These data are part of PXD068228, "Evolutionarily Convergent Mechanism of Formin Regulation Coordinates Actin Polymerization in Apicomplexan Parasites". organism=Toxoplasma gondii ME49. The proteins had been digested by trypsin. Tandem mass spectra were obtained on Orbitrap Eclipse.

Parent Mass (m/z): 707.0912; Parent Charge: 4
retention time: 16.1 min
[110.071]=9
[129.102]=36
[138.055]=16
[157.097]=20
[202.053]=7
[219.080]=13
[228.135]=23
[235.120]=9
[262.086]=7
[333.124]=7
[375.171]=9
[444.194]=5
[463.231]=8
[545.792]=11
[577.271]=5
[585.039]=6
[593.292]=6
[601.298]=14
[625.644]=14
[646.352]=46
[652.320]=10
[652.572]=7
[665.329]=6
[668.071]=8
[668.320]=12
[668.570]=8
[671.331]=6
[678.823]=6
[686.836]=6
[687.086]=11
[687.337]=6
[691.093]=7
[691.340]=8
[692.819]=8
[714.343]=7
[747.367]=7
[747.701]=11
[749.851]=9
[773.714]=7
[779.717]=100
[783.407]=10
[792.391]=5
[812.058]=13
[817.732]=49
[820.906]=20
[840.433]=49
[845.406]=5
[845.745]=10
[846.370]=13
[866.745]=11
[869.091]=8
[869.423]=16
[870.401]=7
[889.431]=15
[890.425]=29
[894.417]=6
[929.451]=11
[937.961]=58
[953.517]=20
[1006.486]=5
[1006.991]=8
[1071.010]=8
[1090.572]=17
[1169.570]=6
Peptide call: GVAM(+15.99)NPVEHPHGGGNHQHIGHPSTVSR
Assignment confidence: 99%
Formula: C118H181N43O37S; Theoretical neutral mass: 2824.3324 Da; Intensity explained: 77%; Backbone bonds with an ion: 16 of 26; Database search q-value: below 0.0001; From protein: Ribosomal protein RPL8 (RPL8, A0A125YV57); Residues: 201-227; Protein's organism: Toxoplasma gondii; Measured neutral mass: 2824.336 Da
Ion assignments: 646.352 y6; 783.407 y7; 840.433 y8; 953.517 y9; 1090.572 y10; 545.792 y10²⁺; 792.391 y15²⁺; 820.906 y16²⁺; 889.431 y17²⁺; 593.292 y17³⁺; 937.961 y18²⁺; 625.644 y18³⁺; 1006.486 y19²⁺; 671.331 y19³⁺; 1071.010 y20²⁺; 714.343 y20³⁺; 747.367 y21³⁺; 779.717 y22³⁺; 817.732 y23³⁺; 866.745 y24³⁺; 890.425 y25³⁺; 668.071 y25⁴⁺; 157.097 b2; 228.135 b3; 375.171 b4; 929.451 y18-NH3²⁺; 129.102 a2; 691.093 prec-CH4SO⁴⁺; 219.080 internal AM(+15.99); 235.120 internal HP; 262.086 internal M(+15.99)N; 333.124 internal AM(+15.99)N; 463.231 internal PVEH; 110.071 immonium H; 668.320 y25⁴⁺ M+1; 668.570 y25⁴⁺ M+2; 691.340 prec-CH4SO⁴⁺ M+1; 747.701 y21³⁺ M+1; 1006.991 y19²⁺ M+1